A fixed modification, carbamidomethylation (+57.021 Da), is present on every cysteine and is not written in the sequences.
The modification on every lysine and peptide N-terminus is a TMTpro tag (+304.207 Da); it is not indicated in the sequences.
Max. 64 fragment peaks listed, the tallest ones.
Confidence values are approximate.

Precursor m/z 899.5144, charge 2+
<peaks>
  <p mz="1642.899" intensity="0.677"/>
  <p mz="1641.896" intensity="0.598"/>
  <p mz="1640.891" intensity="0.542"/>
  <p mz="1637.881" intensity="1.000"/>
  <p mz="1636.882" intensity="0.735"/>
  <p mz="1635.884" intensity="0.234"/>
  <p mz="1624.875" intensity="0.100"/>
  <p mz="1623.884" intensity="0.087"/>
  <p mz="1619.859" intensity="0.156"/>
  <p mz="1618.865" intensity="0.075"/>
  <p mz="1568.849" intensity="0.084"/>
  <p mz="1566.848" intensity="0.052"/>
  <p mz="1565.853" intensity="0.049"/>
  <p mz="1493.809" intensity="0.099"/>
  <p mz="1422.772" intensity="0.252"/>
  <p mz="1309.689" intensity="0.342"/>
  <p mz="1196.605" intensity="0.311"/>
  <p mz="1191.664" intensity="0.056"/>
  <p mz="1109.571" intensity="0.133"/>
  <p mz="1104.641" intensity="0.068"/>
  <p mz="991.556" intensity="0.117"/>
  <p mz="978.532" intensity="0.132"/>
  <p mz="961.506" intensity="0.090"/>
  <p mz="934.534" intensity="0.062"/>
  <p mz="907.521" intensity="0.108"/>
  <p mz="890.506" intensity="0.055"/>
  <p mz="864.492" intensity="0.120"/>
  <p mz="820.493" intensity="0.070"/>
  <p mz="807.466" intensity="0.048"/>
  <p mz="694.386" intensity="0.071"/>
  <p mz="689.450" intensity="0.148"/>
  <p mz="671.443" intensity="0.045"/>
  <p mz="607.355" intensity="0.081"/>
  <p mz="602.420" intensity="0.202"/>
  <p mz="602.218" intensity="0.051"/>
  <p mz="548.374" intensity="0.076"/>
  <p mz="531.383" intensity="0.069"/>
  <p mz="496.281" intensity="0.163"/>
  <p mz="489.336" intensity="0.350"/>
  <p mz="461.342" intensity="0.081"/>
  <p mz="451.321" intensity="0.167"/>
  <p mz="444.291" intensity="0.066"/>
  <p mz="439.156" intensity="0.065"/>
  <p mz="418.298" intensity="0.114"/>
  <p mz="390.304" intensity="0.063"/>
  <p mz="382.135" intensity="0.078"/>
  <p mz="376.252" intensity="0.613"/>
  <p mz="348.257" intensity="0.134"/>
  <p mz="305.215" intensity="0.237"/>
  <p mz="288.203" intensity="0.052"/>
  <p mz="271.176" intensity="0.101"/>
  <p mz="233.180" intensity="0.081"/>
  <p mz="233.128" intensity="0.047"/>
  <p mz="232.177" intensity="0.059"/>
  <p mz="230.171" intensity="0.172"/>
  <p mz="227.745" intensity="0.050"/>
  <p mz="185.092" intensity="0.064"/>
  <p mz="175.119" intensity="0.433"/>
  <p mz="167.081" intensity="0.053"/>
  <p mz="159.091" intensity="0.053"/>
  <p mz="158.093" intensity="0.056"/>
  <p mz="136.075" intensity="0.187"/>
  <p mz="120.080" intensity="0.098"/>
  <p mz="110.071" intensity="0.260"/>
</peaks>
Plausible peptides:
* AILSMNGLSYGVIR: 99%
Modifications: only the fixed ones
Elemental formula: C74[13C]7H137N19[15N]2O22S
Monoisotopic mass: 1797.0143 Da
Share of listed intensity explained: 43%
Source protein: Disco-interacting protein 2 homolog B (DIP2B, Q9P265)
Protein's organism: Homo sapiens
Peak annotations:
376.25 b1
175.12 y1
489.34 b2
1309.69 y12
1196.61 y11
1422.77 y13
305.22 tag ion
602.42 b3
136.08 Y immonium
689.45 b4
348.26 a1
1109.57 y10
978.53 y9
864.49 y8
991.56 b7
271.18 y2-NH3
1493.81 b12-NH3
961.51 y9-NH3
461.34 a2
607.36 y5
694.39 y6
820.49 b5
1104.64 b8
444.29 y4
934.53 b6
158.09 y1-NH3
1191.66 b9
890.51 p-H2O++
288.20 y2
807.47 y7
671.44 b4-H2O

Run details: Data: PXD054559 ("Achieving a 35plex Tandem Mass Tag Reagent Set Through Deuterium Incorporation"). Source organism: Homo sapiens. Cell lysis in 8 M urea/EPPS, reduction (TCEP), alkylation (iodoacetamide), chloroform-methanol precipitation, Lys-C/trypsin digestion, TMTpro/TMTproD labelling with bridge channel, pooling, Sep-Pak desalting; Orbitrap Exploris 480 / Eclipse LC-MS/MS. The digestion used trypsin. Fragment ions were generated by HCD.